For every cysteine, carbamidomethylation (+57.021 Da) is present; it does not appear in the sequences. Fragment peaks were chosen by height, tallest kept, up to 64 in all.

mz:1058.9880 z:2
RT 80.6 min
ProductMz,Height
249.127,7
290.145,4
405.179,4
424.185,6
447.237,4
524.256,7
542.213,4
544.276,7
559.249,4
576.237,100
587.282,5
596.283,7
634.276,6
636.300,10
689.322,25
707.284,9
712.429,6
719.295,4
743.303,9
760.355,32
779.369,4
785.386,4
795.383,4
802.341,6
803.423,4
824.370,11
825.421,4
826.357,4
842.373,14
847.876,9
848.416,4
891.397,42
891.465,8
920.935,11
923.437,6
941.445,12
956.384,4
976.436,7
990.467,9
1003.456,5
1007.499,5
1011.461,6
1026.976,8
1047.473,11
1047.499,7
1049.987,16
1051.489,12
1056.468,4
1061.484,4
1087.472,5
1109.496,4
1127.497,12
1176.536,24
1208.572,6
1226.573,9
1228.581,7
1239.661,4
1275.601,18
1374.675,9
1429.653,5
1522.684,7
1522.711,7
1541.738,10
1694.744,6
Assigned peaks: 290.145 is y2 +DR | 405.179 is y3 +D | 576.237 is y5 +GN | 689.322 is y6 +I | 760.355 is y7 +A | 891.397 is y8 +M | 990.467 is y9 +V | 1061.484 is y10 +A | 1176.536 is y11 +D | 1275.601 is y12 +V | 1374.675 is y13 +V | 920.935 is y17 2+ | 424.185 is b3 +EFF | 596.283 is b5 +AT | 743.303 is b6 +M(+15.99) | 842.373 is b7 +V | 941.445 is b8 +V | 1056.468 is b9 +D | 1127.497 is b10 +A | 1226.573 is b11 +V | 1541.738 is b14 +MAI | 824.370 is b7-H2O | 923.437 is b8-H2O | 1109.496 is b10-H2O | 1208.572 is b11-H2O | 249.127 is a2 | 1049.987 is parent-H2O 2+
Candidates, best first:
#1 EFFATM(+15.99)VVDAVMAIGNDDR (confidence 0.99)
Elemental formula: C91H141N23O31S2; Theoretical neutral mass: 2115.9605 Da; Precursor mass error: +0.4 ppm; Matched intensity: 65%; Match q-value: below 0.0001; Observed mass: 2115.961 Da

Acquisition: Derived from Arabidopsis thaliana. The sample: extract: IgG bead affinity purification, in-gel tryptic digest. The protein sample was treated with trypsin for digestion. The instrument used was maXis.